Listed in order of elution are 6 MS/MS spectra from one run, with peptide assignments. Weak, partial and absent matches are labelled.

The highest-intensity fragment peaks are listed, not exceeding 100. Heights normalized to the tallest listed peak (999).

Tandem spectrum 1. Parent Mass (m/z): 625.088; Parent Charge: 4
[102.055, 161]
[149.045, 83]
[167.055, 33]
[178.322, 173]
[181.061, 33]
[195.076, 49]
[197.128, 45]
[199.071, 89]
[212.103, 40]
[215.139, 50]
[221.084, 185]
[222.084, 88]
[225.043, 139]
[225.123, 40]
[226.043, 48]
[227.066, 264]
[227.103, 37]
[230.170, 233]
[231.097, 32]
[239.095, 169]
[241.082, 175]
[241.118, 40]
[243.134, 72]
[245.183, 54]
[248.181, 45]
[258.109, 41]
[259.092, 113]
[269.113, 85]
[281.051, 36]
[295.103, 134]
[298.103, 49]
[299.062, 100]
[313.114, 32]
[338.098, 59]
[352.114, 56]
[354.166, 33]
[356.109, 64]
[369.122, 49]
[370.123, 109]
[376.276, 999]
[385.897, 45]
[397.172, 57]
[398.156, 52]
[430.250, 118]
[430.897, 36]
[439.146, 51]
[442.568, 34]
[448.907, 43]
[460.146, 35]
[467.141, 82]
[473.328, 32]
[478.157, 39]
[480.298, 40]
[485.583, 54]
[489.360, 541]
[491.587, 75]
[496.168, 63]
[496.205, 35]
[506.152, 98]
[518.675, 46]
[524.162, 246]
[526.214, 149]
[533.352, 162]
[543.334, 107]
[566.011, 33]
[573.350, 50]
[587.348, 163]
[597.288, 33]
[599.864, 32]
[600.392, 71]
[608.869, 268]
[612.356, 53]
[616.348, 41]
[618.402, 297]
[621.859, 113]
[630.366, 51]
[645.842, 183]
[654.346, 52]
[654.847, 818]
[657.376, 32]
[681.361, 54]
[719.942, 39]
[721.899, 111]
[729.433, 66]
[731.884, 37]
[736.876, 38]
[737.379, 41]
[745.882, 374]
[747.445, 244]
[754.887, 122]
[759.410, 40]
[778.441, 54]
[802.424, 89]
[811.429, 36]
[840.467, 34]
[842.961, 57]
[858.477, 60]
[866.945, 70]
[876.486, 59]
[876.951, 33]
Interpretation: [TMT6plex]-AELSDGK[TMT6plex]C[Methylthio]AELEEELK[TMT6plex] (likely, 75%)
Neutral mass: 2496.323 Da
Peak identities:
376.276: y1
489.360: y2
618.402: y3
747.445: y4
230.170: whole tag
241.082: internal-EE-H2O
102.055: E immonium
430.250: b2
259.092: internal-EE
543.334: b3
243.134: internal-EL
600.392: y3-H2O
729.433: y4-H2O
858.477: y5-H2O
876.486: y5
245.183: y2++
612.356: b4-H2O
630.366: b4
215.139: internal-EL-CO
225.123: internal-EL-H2O
231.097: internal-EE-CO

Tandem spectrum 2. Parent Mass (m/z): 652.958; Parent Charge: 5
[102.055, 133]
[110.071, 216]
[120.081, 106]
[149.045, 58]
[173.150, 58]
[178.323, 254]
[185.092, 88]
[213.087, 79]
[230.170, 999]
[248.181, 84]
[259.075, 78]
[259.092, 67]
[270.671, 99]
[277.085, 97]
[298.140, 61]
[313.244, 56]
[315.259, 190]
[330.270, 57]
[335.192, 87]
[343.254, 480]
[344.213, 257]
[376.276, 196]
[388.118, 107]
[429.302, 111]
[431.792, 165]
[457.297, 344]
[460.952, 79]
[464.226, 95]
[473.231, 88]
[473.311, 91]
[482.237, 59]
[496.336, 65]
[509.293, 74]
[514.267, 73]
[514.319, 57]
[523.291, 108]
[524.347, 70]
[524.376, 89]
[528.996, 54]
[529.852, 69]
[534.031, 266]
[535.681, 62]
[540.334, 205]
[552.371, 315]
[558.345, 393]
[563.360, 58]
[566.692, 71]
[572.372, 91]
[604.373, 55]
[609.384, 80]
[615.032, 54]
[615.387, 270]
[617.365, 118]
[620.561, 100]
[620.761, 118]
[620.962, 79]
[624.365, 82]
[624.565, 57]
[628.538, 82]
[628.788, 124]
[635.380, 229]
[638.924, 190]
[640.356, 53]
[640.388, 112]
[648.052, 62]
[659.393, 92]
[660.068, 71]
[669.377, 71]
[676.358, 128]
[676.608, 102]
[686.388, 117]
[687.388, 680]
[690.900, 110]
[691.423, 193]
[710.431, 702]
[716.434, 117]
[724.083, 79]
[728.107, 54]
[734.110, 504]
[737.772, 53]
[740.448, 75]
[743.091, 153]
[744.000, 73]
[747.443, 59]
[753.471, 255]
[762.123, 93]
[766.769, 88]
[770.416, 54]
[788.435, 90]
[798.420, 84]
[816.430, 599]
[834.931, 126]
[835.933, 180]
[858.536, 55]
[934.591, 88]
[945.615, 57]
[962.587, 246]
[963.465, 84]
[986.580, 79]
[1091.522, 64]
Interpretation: [TMT6plex]-NLTEEM[Oxidation]AGLDENIAK[TMT6plex]LT[Phospho]K[TMT6plex]EK[TMT6plex] selected as M+1 (likely, 80%) / [TMT6plex]-NLTEEM[Oxidation]AGLDEN[Deamidated]IAK[TMT6plex]LT[Phospho]K[TMT6plex]EK[TMT6plex] (unlikely, 20%)
The 1 Da shift has two readings: isotope or deamidation.
Neutral mass: 3259.754 Da (M+1 peak)
Peak identities under the best match:
230.170: whole tag
687.388: b4
816.430: b5
558.345: b3
457.297: b2
344.213: b1
540.334: b3-H2O
376.276: y1
431.792: y3++
102.055: E immonium
429.302: a2
659.393: a4
473.311: y4-H3PO4++
788.435: a5
798.420: b5-H2O
963.465: b6
744.000: y7-H3PO4++
566.692: y8+++
669.377: b4-H2O
529.852: y5-H3PO4++
1091.522: b8
945.615: y4-H3PO4
528.996: y7+++

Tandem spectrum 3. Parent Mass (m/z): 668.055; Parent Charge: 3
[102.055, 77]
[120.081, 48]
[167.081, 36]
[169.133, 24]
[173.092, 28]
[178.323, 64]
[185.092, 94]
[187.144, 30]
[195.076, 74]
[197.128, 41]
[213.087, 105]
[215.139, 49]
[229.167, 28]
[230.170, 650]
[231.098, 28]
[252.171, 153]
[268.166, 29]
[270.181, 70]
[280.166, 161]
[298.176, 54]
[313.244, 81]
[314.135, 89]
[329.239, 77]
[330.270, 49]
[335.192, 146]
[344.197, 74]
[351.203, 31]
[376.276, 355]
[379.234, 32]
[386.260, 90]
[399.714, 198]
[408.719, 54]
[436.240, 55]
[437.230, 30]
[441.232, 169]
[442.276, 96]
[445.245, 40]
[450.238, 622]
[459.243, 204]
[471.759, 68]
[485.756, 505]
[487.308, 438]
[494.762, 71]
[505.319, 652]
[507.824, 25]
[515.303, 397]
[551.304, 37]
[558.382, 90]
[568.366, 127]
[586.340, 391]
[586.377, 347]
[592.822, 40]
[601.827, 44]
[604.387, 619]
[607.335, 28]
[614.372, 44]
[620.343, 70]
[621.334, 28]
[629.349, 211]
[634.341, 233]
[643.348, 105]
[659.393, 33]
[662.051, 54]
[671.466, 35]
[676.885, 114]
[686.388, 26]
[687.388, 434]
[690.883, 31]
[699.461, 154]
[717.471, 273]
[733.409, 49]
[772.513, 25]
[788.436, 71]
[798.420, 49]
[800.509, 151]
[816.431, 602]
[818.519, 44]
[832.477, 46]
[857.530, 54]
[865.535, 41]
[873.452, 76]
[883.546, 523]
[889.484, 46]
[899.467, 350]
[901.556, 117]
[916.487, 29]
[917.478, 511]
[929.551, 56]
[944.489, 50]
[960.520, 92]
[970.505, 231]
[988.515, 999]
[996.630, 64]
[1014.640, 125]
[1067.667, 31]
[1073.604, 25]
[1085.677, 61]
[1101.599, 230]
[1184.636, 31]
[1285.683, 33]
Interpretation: [TMT6plex]-VGEATETALT[Dehydrated]TLVEK[TMT6plex] (possible, 60%) / [TMT6plex]-VGEATETALTT[Dehydrated]LVEK[TMT6plex] (unlikely, 30%)
The peaks do not settle the modification site.
Species: Mus musculus
Neutral mass: 2001.143 Da
Peak identities under the best match:
988.515: b8
505.319: y2
230.170: whole tag
604.387: y3
816.431: b6
883.546: y6-H2O
917.478: b7
487.308: a3
687.388: b5
515.303: b3
586.340: b4
376.276: y1
899.467: b7-H2O
586.377: y3-H2O
717.471: y4
970.505: b8-H2O
1101.599: b9
280.166: internal-LT[Dehydrated]T-H2O
699.461: y4-H2O
800.509: y5-H2O
1014.640: y7
901.556: y6
213.087: internal-TE-H2O
442.276: y6-H2O++
185.092: internal-T[Dehydrated]T
960.520: a8
386.260: b2
102.055: E immonium
329.239: b1
788.436: a6
996.630: y7-H2O
1085.677: y8
298.176: internal-LT[Dehydrated]T
662.051: p-H2O+++
215.139: internal-TL
798.420: b6-H2O
889.484: a7
818.519: y5
197.128: internal-LT[Dehydrated]
167.081: internal-T[Dehydrated]T-H2O
1285.683: b11
659.393: a5
1184.636: b10
1067.667: y8-H2O
187.144: internal-TL-CO
268.166: internal-ALT[Dehydrated]
231.098: internal-TE
173.092: internal-AT
507.824: y7++
1073.604: a9
169.133: internal-LT[Dehydrated]-CO

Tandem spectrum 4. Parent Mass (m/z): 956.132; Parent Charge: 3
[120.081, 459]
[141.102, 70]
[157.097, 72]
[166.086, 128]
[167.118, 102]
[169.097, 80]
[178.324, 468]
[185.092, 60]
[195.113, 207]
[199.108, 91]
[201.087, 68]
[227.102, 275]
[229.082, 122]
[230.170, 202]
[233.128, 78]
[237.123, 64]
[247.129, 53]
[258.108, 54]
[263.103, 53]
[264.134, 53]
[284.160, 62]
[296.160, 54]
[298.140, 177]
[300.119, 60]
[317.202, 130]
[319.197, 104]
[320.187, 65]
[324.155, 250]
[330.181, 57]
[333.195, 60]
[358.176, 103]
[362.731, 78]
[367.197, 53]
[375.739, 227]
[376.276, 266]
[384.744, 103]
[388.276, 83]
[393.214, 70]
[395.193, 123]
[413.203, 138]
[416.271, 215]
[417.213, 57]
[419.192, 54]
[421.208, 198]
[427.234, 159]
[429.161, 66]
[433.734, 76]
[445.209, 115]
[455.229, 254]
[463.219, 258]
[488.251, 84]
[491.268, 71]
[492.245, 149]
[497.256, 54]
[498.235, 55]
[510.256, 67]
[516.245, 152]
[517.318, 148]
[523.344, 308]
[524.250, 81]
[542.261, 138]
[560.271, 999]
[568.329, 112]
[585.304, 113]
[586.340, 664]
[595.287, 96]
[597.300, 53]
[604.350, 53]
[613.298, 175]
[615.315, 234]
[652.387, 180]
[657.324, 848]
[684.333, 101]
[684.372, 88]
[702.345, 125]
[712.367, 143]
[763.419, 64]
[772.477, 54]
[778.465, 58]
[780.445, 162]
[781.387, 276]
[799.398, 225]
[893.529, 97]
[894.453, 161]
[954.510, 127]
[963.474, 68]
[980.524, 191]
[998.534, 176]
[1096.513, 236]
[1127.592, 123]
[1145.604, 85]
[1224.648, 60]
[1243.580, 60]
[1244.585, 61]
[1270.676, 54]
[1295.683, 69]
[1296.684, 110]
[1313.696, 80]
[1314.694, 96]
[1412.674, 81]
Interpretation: [TMT6plex]-SVTS[Phospho]PISDFPAPPPYSAVSPPPEAF (probable, 95%)
Modified residues: a TMT 6/10/11-plex tag on the N-terminus and phosphorylation on S4
Explained intensity: 52%
Species: Mus musculus
Neutral mass: 2865.374 Da
Peptide ends: one end was not made by the enzyme
Peak identities:
560.271: y5
657.324: y6
586.340: b4-H3PO4
120.081: F immonium
463.219: y4
455.229: internal-PPPY
324.155: internal-PPE
1096.513: b8
615.315: internal-PPYSAV
416.271: b2
230.170: whole tag
421.208: internal-YSAV
298.140: internal-PEA
998.534: b8-H3PO4
613.298: internal-PPPYSA
894.453: b6
516.245: internal-PPYSA
492.245: internal-PPPEA
517.318: b3
542.261: y5-H2O
413.203: internal-PISD
317.202: b1
166.086: y1
395.193: internal-PPEA
445.209: y4-H2O
358.176: internal-PPY
1314.694: b11-H3PO4 M+1
1145.604: b9-H3PO4
388.276: a2
1313.696: b11-H3PO4
963.474: b7-H2O
237.123: y2
284.160: internal-VSP
1244.585: b9 M+1
1243.580: b9
419.192: internal-PYSA

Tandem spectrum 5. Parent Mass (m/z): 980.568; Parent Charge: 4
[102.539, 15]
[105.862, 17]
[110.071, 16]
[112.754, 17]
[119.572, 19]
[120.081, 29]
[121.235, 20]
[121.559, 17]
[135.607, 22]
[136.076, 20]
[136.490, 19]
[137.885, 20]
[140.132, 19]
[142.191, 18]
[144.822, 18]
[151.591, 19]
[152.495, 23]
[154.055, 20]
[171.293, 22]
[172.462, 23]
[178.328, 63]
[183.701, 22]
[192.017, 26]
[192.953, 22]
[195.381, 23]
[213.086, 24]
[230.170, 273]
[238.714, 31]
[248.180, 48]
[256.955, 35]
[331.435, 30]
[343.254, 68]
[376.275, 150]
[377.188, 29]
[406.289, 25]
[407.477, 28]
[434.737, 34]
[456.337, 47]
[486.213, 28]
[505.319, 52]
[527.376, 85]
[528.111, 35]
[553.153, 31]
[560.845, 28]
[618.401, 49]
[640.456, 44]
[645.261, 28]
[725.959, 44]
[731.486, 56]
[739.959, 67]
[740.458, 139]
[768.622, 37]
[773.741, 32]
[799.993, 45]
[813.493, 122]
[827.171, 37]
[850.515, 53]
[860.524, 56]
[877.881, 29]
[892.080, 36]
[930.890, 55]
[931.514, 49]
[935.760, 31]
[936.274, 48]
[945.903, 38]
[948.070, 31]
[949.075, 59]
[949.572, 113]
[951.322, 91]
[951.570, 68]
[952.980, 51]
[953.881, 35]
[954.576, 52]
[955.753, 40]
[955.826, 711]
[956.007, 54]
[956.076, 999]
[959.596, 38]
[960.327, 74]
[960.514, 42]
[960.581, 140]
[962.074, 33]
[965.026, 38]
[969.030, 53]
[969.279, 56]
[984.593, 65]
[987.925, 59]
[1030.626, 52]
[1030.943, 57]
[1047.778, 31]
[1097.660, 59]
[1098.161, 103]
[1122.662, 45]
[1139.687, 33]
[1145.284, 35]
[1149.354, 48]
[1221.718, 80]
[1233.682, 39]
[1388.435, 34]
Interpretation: [TMT6plex]-LLALSQEHK[TMT6plex]FPTVPTK[TMT6plex]S[Phospho]ELAVEILEK[TMT6plex] selected as M+2 (likely, 65%) / [TMT6plex]-LLALSQEHK[TMT6plex]FPTVPT[Phospho]K[TMT6plex]SELAVEILEK[TMT6plex] selected as M+2 (unlikely, 30%)
The peaks do not settle the modification site.
Species: Mus musculus
Neutral mass: 3918.243 Da (M+2 peak)
Peak identities under the best match:
230.170: whole tag
376.275: y1
740.458: b9++ M+1
813.493: b10++
949.572: y13-H3PO4++ M+1
1098.161: y16-H3PO4++ M+1
527.376: b3
343.254: b1
739.959: b9++
984.593: b7
949.075: y13-H3PO4++
1097.660: y16-H3PO4++
860.524: y5
731.486: y4
505.319: y2
1030.626: y7
618.401: y3
456.337: b2
640.456: b4
959.596: y6
962.074: b13++
120.081: F immonium
110.071: H immonium

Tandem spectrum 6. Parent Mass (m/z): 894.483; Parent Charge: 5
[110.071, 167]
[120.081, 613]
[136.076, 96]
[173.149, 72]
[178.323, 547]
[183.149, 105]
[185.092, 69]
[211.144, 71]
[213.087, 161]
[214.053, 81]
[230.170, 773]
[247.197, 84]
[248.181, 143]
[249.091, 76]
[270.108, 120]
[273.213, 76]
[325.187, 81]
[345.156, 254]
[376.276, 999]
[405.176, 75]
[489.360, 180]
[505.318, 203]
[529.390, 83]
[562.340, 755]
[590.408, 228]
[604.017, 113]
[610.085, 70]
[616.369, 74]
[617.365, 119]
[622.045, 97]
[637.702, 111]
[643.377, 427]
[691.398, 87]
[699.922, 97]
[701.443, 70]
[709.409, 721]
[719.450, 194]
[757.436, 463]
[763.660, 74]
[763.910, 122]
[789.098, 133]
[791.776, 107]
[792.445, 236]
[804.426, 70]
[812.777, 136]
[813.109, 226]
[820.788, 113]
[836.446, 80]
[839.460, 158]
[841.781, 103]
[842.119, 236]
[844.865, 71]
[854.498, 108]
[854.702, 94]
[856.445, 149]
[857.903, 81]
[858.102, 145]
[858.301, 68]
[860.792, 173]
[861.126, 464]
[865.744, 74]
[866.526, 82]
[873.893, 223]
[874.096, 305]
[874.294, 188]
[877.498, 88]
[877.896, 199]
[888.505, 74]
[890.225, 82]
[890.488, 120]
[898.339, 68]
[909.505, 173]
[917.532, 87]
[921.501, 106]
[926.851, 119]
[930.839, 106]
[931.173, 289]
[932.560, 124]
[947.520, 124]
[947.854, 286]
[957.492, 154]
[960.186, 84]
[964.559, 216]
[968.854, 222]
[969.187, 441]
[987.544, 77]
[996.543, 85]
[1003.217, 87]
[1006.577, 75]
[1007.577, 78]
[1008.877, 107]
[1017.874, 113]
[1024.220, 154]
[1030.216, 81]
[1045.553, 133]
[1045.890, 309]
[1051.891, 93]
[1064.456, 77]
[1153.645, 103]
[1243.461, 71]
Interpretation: [TMT6plex]-LNVK[TMT6plex]NEELDAMM[Dioxidation]K[TMT6plex]EASGPINFTVFLTM[Oxidation]FGEK[TMT6plex] (possible, 40%) / [TMT6plex]-LNVK[TMT6plex]NEELDAM[Dioxidation]MK[TMT6plex]EASGPINFTVFLTM[Oxidation]FGEK[TMT6plex] (unlikely, 35%)
The peaks do not settle the modification site.
Neutral mass: 4467.379 Da
Peak identities under the best match:
376.276: y1
230.170: whole tag
562.340: y3
709.409: y4
120.081: F immonium
861.126: b17+++ M+1
757.436: b9++
969.187: b20+++ M+1
643.377: b7++
931.173: b19+++ M+1
792.445: y5-CH4SO
842.119: b16+++ M+1
813.109: b15+++ M+1
968.854: b20+++
505.318: y2
860.792: b17+++
957.492: y6
856.445: y5
812.777: b15+++
789.098: b14+++
1017.874: b21+++
930.839: b19+++
1153.645: y8-CH4SO
841.781: b16+++
699.922: b8++
691.398: y4-H2O
325.187: internal-PIN
1007.577: y7-CH4SO M+1
1006.577: y7-CH4SO

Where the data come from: The specimen is from Mus musculus. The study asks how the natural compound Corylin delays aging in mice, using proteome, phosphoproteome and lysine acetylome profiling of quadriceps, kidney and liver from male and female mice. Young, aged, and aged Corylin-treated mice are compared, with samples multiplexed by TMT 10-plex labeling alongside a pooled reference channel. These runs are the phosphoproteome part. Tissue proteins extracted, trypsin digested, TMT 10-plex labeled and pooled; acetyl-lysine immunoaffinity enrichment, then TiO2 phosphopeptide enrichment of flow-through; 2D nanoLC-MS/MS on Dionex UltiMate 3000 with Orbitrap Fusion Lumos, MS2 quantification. The digest was prepared with trypsin. The instrument in this experiment was Orbitrap Fusion Lumos.